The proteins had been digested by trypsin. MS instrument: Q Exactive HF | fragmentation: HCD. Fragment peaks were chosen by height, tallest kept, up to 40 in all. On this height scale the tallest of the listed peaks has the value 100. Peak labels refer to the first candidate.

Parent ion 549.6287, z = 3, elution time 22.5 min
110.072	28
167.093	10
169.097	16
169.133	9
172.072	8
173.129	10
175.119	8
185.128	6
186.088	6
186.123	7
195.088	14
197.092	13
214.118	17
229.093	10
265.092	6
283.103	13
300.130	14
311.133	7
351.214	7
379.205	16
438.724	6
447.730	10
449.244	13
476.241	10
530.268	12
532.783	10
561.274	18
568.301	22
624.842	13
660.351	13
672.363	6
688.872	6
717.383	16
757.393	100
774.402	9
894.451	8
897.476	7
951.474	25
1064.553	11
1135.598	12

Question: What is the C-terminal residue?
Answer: R, arginine.

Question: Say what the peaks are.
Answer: 175.119 is y1 +R, 561.274 is y6, 757.393 is y8 +PV, 379.205 is y8²⁺, 894.451 is y9 +H, 447.730 is y9²⁺, 951.474 is y10 +G, 476.241 is y10²⁺, 1064.553 is y11 +L, 532.783 is y11²⁺, 1135.598 is y12 +A, 568.301 is y12²⁺, 624.842 is y13²⁺ +I, 688.872 is y15²⁺ +GA, 717.383 is y16²⁺ +G, 774.402 is y17²⁺ +N, 214.118 is b2 +VN, 438.724 is y9-H2O²⁺, 197.092 is b2-NH3, 311.133 is b4-NH3, 186.123 is a2, 167.093 is GH-CO internal, 172.072 is NG internal, 185.128 is AI internal, 186.088 is GGA internal, 195.088 is GH internal, 229.093 is NGG internal, 300.130 is NGGA internal, 110.072 is imm(H)

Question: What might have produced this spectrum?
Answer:
#1 VNGGAIALGHPVGASGNR	99%

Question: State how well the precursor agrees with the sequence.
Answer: We calculate m/z 549.6289, so the error is -0.4 ppm.

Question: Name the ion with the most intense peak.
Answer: m/z 757.393 = y8; the last 8 residues (PVGASGNR), charge 1+.